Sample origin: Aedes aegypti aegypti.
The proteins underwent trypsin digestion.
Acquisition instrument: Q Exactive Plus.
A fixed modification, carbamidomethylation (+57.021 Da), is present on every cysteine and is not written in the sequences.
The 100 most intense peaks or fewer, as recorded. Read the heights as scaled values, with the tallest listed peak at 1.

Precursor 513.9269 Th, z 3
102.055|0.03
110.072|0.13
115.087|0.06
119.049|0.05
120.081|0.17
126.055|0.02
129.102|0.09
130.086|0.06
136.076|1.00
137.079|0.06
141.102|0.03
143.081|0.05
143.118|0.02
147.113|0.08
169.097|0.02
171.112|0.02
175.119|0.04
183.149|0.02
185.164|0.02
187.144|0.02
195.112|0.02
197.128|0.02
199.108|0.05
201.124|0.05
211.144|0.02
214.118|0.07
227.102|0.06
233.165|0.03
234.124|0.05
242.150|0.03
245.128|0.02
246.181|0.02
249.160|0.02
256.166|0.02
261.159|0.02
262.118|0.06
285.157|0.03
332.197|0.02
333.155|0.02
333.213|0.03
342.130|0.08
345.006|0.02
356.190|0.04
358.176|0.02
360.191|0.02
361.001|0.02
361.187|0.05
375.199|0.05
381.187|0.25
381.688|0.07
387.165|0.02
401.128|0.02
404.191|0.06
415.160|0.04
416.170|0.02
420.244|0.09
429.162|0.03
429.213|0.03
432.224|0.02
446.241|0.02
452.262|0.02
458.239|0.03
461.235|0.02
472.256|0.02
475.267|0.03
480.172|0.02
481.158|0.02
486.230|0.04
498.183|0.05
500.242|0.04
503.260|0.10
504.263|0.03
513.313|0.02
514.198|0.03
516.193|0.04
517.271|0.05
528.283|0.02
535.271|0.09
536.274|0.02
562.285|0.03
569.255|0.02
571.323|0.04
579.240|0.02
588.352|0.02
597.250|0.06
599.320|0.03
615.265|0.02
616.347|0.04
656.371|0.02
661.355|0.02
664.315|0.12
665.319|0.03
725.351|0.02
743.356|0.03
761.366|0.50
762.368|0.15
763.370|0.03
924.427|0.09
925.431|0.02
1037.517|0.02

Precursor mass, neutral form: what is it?
Neutral mass: 1538.759 Da; formula: (m/z − 1.00728) × 3.

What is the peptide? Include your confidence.
AAVNFLYPEDSSVK
Confidence: confident

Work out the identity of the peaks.
immonium E (102.055), a2 (115.087), immonium F (120.081), y1-18 (129.102), y1-17 (130.086), immonium Y (136.076), immonium Y M+1 (137.079), b2 (143.081), AV-28 internal (143.118), y1 (147.113), AV internal (171.112), PE-28 internal (199.108), VN internal (214.118), PE internal (227.102), FL-28 internal (233.165), NF-28 internal (234.124), b3 (242.150), y2 (246.181), FL internal (261.159), NF internal (262.118), AVN internal (285.157), y3 (333.213), PED internal (342.130), b4 (356.190), VNF internal (361.187), NFL internal (375.199), y7^2 (381.187), y7^2 M+1 (381.688), y4 (420.244), PEDS internal (429.162), AVNF internal (432.224), a5 (475.267), b5-17 (486.230), b5 (503.260), b5 M+1 (504.263), PEDSS internal (516.193), y5 (535.271), y5 M+1 (536.274), a6 (588.352), b6-17 (599.320), PEDSSV internal (615.265), b6 (616.347), y6 (664.315), y6 M+1 (665.319), y7-18 (743.356), y7 (761.366), y7 M+1 (762.368), y7 M+2 (763.370), y8 (924.427), y8 M+1 (925.431), y9 (1037.517)

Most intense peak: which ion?
The peak at m/z 136.076 is assigned to immonium Y, which represents the immonium ion of tyrosine.